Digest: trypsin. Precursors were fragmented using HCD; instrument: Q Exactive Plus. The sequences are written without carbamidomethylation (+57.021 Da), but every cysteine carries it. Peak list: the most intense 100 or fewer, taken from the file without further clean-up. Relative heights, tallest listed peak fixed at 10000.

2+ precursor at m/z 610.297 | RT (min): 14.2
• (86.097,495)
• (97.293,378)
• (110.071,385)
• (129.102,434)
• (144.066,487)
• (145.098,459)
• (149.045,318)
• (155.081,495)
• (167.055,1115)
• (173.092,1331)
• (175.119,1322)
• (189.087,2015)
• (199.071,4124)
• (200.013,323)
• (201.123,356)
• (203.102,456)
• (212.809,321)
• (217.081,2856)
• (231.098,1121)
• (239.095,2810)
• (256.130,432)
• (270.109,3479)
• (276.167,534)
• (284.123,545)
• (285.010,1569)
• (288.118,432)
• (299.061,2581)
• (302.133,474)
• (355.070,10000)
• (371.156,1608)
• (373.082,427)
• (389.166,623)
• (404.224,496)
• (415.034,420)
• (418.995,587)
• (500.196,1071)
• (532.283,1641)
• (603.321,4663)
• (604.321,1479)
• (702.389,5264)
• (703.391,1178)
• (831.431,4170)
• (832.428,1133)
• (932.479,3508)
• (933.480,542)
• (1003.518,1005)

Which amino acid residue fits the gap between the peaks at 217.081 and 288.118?
For a gap of 71.037, the match is alanine (A), with residue mass 71.037.

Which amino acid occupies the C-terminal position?
Arginine, R.

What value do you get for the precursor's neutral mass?
1218.579 Da, obtained as 2 × (m/z − 1.00728).

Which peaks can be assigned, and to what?
internal-TA-CO 145.098 | internal-TA-H2O 155.081 | internal-TA 173.092 | y1 175.119 | a2 189.087 | b2-H2O 199.071 | internal-TE-CO 203.102 | b2 217.081 | internal-TE 231.098 | b3-H2O 270.109 | y2 276.167 | internal-ATE-H2O 284.123 | b3 288.118 | internal-ATE 302.133 | b4-H2O 371.156 | b4 389.166 | y3 404.224 | b5-H2O 500.196 | y4 532.283 | y5 603.321 | y5 13C 604.321 | y6 702.389 | y6 13C 703.391 | y7 831.431 | y7 13C 832.428 | y8 932.479 | y8 13C 933.480 | y9 1003.518

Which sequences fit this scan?
DTATEVAQQTR, probability 0.99

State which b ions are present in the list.
b2, b3 and b4.

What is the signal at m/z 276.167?
The ion y2 accounts for m/z 276.167: the last 2 residues (TR), charge 1+.

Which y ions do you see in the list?
y1, y2, y3, y4, y5, y6, y7, y8 and y9.